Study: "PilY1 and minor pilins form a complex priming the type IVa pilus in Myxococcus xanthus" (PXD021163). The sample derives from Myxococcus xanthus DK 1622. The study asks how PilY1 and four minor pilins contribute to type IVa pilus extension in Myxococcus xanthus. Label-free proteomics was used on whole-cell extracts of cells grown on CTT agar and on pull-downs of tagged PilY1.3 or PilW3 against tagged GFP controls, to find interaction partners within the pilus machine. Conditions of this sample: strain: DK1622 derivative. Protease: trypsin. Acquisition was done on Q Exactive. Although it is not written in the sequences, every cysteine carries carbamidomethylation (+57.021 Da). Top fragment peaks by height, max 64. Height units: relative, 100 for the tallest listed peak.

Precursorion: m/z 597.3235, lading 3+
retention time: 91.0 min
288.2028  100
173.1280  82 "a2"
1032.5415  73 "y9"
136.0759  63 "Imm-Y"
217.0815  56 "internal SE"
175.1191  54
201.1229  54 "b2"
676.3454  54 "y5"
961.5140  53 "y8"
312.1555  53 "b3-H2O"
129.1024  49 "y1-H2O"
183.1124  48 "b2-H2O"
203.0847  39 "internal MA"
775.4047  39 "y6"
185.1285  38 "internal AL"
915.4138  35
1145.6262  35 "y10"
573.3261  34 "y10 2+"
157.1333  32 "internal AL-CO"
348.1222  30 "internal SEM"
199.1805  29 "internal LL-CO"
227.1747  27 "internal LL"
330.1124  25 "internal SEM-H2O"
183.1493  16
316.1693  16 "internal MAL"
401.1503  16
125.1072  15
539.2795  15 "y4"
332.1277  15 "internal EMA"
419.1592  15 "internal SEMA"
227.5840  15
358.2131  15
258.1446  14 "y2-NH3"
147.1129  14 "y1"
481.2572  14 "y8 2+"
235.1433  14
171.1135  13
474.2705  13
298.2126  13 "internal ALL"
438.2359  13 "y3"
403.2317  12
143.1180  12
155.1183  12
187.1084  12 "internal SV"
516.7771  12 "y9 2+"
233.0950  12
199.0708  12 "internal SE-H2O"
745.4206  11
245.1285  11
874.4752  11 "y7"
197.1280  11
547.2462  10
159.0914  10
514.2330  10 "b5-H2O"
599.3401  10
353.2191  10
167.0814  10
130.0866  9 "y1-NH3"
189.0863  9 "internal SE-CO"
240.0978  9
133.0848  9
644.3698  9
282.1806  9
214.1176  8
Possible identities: {"LSEMALLASVVHTYQK": "99%"}
Mods: none; Error: +2.4 ppm; Matched intensity: 70%; Protein's organism: Myxococcus xanthus; Observed mass: 1788.949 Da; Residues whose order the peaks leave open: L1-S2, E3-L6, Y14-Q15